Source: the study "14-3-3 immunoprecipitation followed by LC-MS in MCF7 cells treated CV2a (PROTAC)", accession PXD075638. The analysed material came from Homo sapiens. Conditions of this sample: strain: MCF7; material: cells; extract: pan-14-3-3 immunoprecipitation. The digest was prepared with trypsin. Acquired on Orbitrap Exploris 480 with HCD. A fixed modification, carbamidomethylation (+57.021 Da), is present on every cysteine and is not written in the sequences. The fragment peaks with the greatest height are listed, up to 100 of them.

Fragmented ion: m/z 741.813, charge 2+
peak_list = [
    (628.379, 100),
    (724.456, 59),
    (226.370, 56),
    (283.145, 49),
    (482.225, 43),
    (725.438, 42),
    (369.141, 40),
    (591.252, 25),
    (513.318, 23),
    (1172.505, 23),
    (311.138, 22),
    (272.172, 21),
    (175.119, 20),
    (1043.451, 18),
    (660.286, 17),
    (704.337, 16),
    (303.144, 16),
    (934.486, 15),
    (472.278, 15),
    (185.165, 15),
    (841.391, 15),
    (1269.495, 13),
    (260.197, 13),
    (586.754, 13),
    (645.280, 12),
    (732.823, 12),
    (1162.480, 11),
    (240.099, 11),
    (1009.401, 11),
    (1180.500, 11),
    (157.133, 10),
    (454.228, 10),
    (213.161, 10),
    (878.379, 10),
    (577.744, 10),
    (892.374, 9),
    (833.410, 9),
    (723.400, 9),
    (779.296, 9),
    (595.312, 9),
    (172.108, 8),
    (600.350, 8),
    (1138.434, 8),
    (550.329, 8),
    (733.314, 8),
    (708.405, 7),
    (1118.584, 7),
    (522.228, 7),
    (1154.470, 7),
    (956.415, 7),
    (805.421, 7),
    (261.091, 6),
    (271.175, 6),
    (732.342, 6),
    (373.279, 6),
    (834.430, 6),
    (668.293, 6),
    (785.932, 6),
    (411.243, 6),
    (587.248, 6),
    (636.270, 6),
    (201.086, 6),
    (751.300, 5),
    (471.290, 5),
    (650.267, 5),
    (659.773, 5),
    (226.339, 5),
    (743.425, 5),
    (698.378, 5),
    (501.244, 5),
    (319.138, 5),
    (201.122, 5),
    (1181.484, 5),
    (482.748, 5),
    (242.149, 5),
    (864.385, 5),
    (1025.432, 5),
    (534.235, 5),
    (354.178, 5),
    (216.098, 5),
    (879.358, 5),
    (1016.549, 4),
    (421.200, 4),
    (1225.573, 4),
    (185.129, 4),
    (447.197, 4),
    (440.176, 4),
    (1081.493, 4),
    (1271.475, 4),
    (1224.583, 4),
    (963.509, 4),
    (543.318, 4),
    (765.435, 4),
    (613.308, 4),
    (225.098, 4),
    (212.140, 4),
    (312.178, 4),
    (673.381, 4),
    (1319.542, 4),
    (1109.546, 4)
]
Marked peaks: 303.144 is y2+, 447.197 is y4+, 534.235 is y5+, 591.252 is y6+, 704.337 is y7+, 841.391 is y8+, 421.200 is y8++, 956.415 is y9+, 1043.451 is y10+, 522.228 is y10++, 1172.505 is y11+, 586.754 is y11++, 1319.542 is y12+, 660.286 is y12++, 311.138 is b2+, 440.176 is b3+, 779.296 is b6+, 892.374 is b7+, 1180.500 is b11+, 1025.432 is y10-H2O+, 1154.470 is y11-H2O+, 577.744 is y11-H2O++, 1162.480 is b11-H2O+, 650.267 is b12-H2O++, 283.145 is a2+, 751.300 is a6+, 864.385 is a7+, 732.823 is precursor-H2O++, 733.314 is precursor-NH3++
Peptide: YFESDHLGSGSHF
ID confidence: 90%
Also possible: none found
Calculated monoisotopic mass: 1481.6212 Da
Intensity explained: 30%
Protein: Uveal autoantigen with coiled-coil domains and ankyrin repeats (UACA, Q9BZF9)
Residues: 375-387
Species: Homo sapiens
Neutral mass: 1481.611 Da
Cleavage: one end was not made by the enzyme
Stretches of unproven order: G10-S11, H12-F13